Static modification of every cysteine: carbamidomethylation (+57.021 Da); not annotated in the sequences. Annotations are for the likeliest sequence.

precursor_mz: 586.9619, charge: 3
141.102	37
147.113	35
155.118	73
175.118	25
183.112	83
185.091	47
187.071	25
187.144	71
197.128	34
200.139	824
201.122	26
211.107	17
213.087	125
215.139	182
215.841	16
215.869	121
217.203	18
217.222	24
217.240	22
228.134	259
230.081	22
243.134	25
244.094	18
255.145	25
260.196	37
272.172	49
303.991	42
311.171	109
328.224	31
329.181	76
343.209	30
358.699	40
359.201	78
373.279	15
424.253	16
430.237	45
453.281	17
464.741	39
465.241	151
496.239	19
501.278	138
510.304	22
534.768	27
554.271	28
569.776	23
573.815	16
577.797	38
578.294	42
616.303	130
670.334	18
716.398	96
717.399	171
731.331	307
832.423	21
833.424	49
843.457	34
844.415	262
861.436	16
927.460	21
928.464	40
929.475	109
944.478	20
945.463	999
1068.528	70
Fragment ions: 147.113 y1 | 260.196 y2 | 373.279 y3 | 187.144 y3++ | 833.424 y7 | 453.281 b4 | 510.304 b5 | 670.334 b6
Top candidate: KPNIGCQQDSEELLK
How sure: fairly high
Alternative assignments: none close
Modifications: only the fixed ones; Chemical formula: C73H123N21O27S; Share of listed intensity explained: 5%; Cleavages seen: 7 of 14; Protein: Ubiquitin-like modifier-activating enzyme 6 (UBA6, A4FV03); Location: 342-356; Neutral mass: 1757.864 Da; Order not shown by the fragments: K1-I4, D9-E12

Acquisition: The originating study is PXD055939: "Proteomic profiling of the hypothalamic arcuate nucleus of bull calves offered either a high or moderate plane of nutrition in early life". The sample is from Bos taurus. Tissue homogenised with beads, protein extracted and digested with the PreOmics iST kit; peptides in 3% acetonitrile/0.1% formic acid analysed by label-free nanoLC-MS/MS on an M-Class UPLC coupled to a Q Exactive HF-X; MaxQuant/Andromeda search. Experimental condition: material: hypothalamic arcuate nucleus. Digestion enzyme: trypsin. MS/MS fragmentation: HCD.